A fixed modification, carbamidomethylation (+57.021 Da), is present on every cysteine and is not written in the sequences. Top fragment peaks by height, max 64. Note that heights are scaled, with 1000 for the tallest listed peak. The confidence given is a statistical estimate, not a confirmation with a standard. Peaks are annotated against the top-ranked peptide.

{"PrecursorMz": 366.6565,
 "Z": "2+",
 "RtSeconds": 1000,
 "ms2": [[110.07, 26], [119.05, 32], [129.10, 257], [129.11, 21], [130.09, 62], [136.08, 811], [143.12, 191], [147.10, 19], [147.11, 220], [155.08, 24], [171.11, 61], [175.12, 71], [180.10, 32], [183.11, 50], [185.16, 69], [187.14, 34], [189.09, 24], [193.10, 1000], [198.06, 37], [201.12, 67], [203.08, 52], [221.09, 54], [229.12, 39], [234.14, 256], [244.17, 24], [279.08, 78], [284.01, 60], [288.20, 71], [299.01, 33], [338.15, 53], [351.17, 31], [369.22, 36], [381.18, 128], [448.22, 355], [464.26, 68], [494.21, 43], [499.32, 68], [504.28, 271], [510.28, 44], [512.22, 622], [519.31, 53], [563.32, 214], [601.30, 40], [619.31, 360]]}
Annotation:
y1-18: 129.10
y1-17: 130.09
Imm-Y: 136.08
y1: 147.11
a2: 193.10
b2-18: 203.08
b2: 221.09
y2: 234.14
int(MM[+15.9949]): 279.08
y5(2+): 338.15
y3: 381.18
y4-64: 448.22
y4-18: 494.21
y4: 512.22
Assignment: GYMM[+15.9949]SK [good, 90%]
Chemical formula: C30H49N7O10S2
Calculated monoisotopic mass: 731.2982 Da
Precursor mass error: +0.3 ppm
Share of listed intensity explained: 65%
Bonds covered: 5 of 5
Measured neutral mass: 731.298 Da
Order taken from the database: none

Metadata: The sample under study is from Homo sapiens. The peptides result from digestion with trypsin. Fragmentation by HCD.